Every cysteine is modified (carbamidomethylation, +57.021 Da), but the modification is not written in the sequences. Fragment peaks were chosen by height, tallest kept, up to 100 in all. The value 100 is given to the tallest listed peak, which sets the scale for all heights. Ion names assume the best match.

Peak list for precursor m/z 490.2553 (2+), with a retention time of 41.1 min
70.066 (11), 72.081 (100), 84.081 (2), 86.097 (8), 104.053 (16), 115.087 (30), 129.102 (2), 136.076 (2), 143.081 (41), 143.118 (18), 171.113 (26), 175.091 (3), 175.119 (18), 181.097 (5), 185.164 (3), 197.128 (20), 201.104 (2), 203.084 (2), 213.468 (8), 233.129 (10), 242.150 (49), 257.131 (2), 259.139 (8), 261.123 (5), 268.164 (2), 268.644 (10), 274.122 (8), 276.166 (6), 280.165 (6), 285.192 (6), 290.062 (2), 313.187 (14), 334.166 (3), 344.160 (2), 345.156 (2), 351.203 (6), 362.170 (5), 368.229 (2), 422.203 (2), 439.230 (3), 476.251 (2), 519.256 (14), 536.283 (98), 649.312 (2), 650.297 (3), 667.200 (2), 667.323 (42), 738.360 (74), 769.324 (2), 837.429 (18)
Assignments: 70.066 is immonium P | 72.081 is immonium V | 104.053 is immonium M | 115.087 is a2+ | 136.076 is immonium Y | 143.081 is b2+ | 143.118 is int AV-CO | 171.113 is int AV | 175.091 is int AM-CO | 175.119 is y1+ | 203.084 is int AM | 233.129 is int PY-CO | 242.150 is b3+ | 259.139 is y2-NH3+ | 261.123 is int PY | 268.644 is y4++ | 276.166 is y2+ | 285.192 is a4+ | 313.187 is b4+ | 334.166 is y5++ | 344.160 is int PYT-H2O | 362.170 is int PYT | 422.203 is y3-NH3+ | 439.230 is y3+ | 519.256 is y4-NH3+ | 536.283 is y4+ | 649.312 is y5-H2O+ | 650.297 is y5-NH3+ | 667.323 is y5+ | 738.360 is y6+ | 837.429 is y7+
Peptide matches:
- AAVAMPYTR	99%
PTMs: none
Molecular formula: C43H70N12O12S
Calculated mass: 978.4957 Da
Explained intensity: 88%
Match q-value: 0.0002
From protein: Peptidase metallopeptidase domain-containing protein (DPMN_064345, A0A9D4CDF6)
Protein positions: 430-438
Protein's organism: Dreissena polymorpha
Measured neutral mass: 978.496 Da
Order not shown by the fragments: none

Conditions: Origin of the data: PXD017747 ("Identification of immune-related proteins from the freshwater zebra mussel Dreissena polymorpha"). The sample derives from Dreissena polymorpha. Proteins were cut into peptides with trypsin. The spectra were recorded on Q Exactive HF.